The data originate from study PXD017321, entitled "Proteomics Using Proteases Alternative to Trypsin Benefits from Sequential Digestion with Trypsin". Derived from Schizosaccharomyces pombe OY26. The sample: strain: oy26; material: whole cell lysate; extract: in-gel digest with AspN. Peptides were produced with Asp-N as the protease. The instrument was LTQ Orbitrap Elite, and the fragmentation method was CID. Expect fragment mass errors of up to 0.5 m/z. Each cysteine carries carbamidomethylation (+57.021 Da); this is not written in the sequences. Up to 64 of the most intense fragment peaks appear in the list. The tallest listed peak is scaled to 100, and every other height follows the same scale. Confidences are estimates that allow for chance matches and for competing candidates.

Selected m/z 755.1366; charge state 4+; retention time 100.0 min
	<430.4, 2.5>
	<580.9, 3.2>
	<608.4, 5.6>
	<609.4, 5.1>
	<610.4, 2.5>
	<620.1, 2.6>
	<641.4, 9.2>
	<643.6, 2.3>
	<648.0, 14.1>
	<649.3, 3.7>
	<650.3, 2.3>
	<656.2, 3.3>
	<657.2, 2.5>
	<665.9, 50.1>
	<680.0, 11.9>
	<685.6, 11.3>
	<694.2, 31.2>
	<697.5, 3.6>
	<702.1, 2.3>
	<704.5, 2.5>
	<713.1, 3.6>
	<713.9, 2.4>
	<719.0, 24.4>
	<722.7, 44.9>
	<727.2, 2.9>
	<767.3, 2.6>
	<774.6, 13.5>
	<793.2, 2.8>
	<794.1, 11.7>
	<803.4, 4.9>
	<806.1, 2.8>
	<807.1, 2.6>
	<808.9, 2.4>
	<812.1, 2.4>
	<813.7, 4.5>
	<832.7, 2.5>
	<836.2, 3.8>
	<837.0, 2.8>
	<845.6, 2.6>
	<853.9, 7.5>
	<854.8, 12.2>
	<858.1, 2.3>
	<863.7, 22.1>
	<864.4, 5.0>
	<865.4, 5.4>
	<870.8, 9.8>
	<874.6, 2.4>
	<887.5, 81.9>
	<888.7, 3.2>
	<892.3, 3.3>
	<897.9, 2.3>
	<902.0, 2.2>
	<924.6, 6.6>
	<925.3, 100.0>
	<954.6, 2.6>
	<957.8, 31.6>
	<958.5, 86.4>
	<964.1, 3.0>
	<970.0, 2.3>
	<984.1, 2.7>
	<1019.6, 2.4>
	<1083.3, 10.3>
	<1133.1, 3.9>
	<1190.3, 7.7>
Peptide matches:
- DGRFSGGSHGFLIGHVDPEAQVGGPIALVQ, 90%
Modified residues: none; Chemical formula: C134H205N39O41; Calculated monoisotopic mass: 3016.5155 Da; Bond coverage: 9 of 29; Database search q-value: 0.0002; Protein match: Dihydroxy-acid dehydratase, mitochondrial (SPAC17G8.06c, Q10318); Order taken from the database: D1-G10, F11-D17, P18-A20, V22-G23, G24-I26
Peaks accounted for:
* 430.4 = y4
* 697.5 = y7
* 958.5 = b10
* 870.8 = b17(2+)
* 680.0 = b20(3+)
* 1083.3 = b21(2+)
* 722.7 = b21(3+)
* 774.6 = b23(3+)
* 863.7 = b26(3+)
* 887.5 = b27(3+)
* 925.3 = b28(3+)
* 957.8 = b29(3+)